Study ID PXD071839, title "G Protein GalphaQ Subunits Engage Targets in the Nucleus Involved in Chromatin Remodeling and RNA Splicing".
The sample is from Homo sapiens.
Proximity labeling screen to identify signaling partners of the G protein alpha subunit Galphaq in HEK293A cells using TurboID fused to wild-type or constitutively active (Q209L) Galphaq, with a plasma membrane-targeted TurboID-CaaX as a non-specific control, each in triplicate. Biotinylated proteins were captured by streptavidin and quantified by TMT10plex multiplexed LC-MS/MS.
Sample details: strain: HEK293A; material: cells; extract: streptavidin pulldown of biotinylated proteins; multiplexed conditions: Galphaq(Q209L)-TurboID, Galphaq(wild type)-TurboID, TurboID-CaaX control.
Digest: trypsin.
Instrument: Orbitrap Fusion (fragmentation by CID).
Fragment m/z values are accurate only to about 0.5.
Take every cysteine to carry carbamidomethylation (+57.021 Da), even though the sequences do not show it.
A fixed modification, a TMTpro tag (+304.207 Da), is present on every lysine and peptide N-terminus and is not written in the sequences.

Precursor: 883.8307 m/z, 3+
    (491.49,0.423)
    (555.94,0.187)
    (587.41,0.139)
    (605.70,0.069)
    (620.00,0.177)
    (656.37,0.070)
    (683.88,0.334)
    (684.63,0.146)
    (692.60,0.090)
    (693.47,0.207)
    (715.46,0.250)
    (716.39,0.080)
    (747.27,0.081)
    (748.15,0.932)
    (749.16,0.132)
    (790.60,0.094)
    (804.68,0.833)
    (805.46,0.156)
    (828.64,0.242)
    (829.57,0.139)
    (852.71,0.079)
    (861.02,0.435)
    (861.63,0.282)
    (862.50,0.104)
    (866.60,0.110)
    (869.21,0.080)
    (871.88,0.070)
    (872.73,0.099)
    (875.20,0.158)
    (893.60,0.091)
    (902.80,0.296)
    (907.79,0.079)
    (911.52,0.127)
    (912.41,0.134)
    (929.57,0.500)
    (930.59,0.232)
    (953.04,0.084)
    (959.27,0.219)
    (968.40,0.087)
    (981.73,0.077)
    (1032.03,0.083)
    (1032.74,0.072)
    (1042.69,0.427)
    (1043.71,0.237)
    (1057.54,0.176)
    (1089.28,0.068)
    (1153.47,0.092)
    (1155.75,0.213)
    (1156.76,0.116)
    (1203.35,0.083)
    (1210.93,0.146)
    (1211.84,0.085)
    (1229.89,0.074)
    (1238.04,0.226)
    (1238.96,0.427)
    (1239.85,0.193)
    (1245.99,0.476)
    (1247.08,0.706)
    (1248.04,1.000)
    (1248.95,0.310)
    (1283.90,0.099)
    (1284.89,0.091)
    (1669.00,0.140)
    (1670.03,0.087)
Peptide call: KEDEGAQQLLTLQNQVAR
Confidence in the match: confident, 99%
PTMs: only the fixed ones; Formula: C101[13C]14H195N29[15N]4O37; Calculated mass: 2648.4743 Da; Precursor error: -1.5 ppm; Matched intensity: 54%; Bonds covered: 13 of 17; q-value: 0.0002; Protein match: Kinesin-like protein KIF7 (KIF7, Q2M1P5); Organism: Homo sapiens; Precursor neutral mass: 2648.470 Da; Residues the ladder does not order: K1-E2, G5-A6, V16-R18
Ions assigned: {"b3++": 491.49, "b4++": 555.94, "y5": 587.41, "b6++": 620.00, "b7++": 683.88, "y6": 715.46, "y6 iso1": 716.39, "b8++": 748.15, "b9++": 804.68, "y7": 828.64, "y7 iso1": 829.57, "b10++": 861.02, "b2": 866.60, "b11-H2O++": 902.80, "b11++ or y8-H2O": 911.52, "y8": 929.57, "y8 iso1": 930.59, "b12-H2O++": 959.27, "b12++": 968.40, "b3": 981.73, "b13++": 1032.03, "y9": 1042.69, "y9 iso1": 1043.71, "b14++": 1089.28, "b15++": 1153.47, "y10": 1155.75, "y10 iso1": 1156.76, "y11": 1283.90, "y11 iso1": 1284.89, "y15": 1669.00, "y15 iso1": 1670.03}